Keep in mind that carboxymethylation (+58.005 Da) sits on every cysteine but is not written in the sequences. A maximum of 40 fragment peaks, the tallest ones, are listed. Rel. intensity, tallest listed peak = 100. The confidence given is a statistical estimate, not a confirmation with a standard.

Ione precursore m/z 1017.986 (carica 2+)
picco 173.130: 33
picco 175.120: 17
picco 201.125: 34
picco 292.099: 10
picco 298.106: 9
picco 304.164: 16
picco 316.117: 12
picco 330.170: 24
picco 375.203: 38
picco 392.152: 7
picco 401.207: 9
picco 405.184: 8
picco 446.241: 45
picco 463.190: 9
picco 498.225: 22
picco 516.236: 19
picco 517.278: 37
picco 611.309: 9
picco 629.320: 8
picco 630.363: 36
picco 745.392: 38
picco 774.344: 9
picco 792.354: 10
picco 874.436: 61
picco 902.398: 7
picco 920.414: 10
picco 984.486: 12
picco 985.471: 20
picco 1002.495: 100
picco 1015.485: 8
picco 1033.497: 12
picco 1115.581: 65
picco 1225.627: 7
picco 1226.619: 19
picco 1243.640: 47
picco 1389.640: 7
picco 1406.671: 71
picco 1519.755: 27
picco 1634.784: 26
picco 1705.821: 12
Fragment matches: 175.120 y1 +R, 304.164 y2 +E, 375.203 y3 +A, 446.241 y4 +A, 517.278 y5 +A, 630.363 y6 +L, 745.392 y7 +D, 874.436 y8 +E, 1002.495 y9 +Q, 1115.581 y10 +L, 1243.640 y11 +Q, 1406.671 y12 +M(+31.99), 1519.755 y13 +L, 1634.784 y14 +D, 1705.821 y15 +A, 201.125 b2 +SL, 330.170 b3 +E, 401.207 b4 +A, 516.236 b5 +D, 629.320 b6 +L, 792.354 b7 +M(+31.99), 920.414 b8 +Q, 1033.497 b9 +L, 984.486 y9-H2O, 985.471 y9-NH3, 1225.627 y11-H2O, 1226.619 y11-NH3, 1389.640 y12-NH3, 498.225 b5-H2O, 611.309 b6-H2O, 774.344 b7-H2O, 902.398 b8-H2O, 1015.485 b9-H2O, 173.130 a2, 292.099 M(+31.99)Q internal, 298.106 EAD-H2O internal, 316.117 EAD internal, 392.152 DLM(+31.99) internal, 405.184 LM(+31.99)Q internal, 463.190 ADLM(+31.99) internal
Proposed peptide: SLEADLM(+31.99)QLQEDLAAAER (confidence 0.90)
Mods: dioxidation on M7
Theoretical neutral mass: 2033.9575 Da
Share of listed intensity explained: 100%
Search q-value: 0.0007
Residues the ladder does not order: S1-L2

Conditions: Source species: Sus scrofa. Experimental condition: material: small intestinal submucosa; treatment: decellularized (commercial). Enzymatic digestion was performed using trypsin. Run on Orbitrap Fusion.